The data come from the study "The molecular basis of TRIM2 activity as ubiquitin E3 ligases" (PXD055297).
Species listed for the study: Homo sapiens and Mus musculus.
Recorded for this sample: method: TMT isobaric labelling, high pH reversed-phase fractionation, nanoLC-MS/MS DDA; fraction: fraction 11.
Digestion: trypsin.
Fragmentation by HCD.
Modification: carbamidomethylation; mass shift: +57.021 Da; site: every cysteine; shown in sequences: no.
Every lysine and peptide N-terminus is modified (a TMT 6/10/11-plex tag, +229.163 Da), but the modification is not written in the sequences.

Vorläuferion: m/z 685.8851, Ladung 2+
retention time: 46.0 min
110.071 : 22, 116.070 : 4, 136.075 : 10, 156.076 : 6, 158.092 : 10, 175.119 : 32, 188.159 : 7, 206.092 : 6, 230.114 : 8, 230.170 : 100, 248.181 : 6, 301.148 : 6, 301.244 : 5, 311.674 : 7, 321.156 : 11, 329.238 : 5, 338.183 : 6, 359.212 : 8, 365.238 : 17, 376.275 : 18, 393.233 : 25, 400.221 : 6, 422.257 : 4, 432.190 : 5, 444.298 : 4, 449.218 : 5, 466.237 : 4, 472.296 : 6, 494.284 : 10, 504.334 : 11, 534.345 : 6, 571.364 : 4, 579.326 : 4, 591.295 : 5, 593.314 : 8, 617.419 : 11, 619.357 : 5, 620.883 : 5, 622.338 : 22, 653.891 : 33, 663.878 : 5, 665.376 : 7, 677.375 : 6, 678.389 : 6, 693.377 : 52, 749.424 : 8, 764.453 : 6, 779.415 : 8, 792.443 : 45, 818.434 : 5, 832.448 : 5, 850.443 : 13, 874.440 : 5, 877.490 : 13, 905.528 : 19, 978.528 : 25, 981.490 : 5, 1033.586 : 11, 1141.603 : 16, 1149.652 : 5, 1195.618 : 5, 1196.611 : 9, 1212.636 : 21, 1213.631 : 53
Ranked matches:
* YTQAVIQYR	confident, 99%
PTMs: only the fixed ones
Elemental formula: C60[13C]4H100N15[15N]O17
Theoretical neutral mass: 1369.7557 Da
Mass error: -0.0 ppm
Share of listed intensity explained: 57%
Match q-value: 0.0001
Source protein: Peptidyl-prolyl cis-trans isomerase FKBP5 (Fkbp5, Q64378)
Residues: 284-292
Protein's organism: Mus musculus
Assigned peaks: {"whole tag": 230.170, "b4": 693.377, "b5": 792.443, "y1": 175.119, "b1": 393.233, "y8": 978.528, "b3": 622.338, "b6": 905.528, "a1": 365.238, "y7": 877.490, "y2-17": 321.156, "b7": 1033.586, "immonium Y": 136.075, "b2": 494.284, "y1-17": 158.092, "y6": 749.424, "internal TQ": 230.114, "a4": 665.376, "y5": 678.389, "internal TQA": 301.148, "precursor-17^2": 677.375, "a5": 764.453, "y2": 338.183, "internal TQAV": 400.221, "y3-17": 449.218, "y3": 466.237, "y4": 579.326}